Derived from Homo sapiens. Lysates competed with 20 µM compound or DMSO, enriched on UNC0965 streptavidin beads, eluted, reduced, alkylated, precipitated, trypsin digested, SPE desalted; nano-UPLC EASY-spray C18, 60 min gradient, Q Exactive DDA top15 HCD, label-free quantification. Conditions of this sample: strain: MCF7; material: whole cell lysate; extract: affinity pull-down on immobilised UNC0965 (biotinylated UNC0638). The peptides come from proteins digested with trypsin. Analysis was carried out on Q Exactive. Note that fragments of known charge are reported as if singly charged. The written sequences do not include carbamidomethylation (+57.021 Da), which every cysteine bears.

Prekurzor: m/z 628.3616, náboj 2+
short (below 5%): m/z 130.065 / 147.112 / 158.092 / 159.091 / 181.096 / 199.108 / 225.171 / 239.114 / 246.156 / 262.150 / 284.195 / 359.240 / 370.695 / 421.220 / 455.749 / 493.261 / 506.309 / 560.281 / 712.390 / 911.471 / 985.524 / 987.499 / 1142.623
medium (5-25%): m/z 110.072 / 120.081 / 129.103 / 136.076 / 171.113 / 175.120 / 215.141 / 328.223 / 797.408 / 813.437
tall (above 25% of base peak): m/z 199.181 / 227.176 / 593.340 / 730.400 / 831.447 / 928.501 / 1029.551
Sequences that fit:
1. LLTPTHSFLAR - confident, 99%
Formula: C58H94N16O15
Theoretical neutral mass: 1254.7085 Da
Precursor mass error: +0.2 ppm
Bond coverage: 10 of 10
Source protein: Ensconsin (MAP7, Q14244)
Position in protein: 229-239
Protein's organism: Homo sapiens
Observed mass: 1254.709 Da
Residues whose order the peaks leave open: none
Identified fragments:
110.072	imm. H
120.081	imm. F
158.092	y(1)-NH3+
171.113	TP-CO internal
175.120	y(1)+
181.096	TP-H2O internal
199.108	TP internal
199.181	a(2)+
215.141	LT internal
227.176	b(2)+
239.114	TH internal
246.156	y(2)+
328.223	b(3)+
359.240	y(3)+
455.749	y(8)-H2O++
506.309	y(4)+
593.340	y(5)+
712.390	y(6)-H2O+
730.400	y(6)+
813.437	y(7)-H2O+
831.447	y(7)+
911.471	y(8)-NH3+
928.501	y(8)+
1029.551	y(9)+
1142.623	y(10)+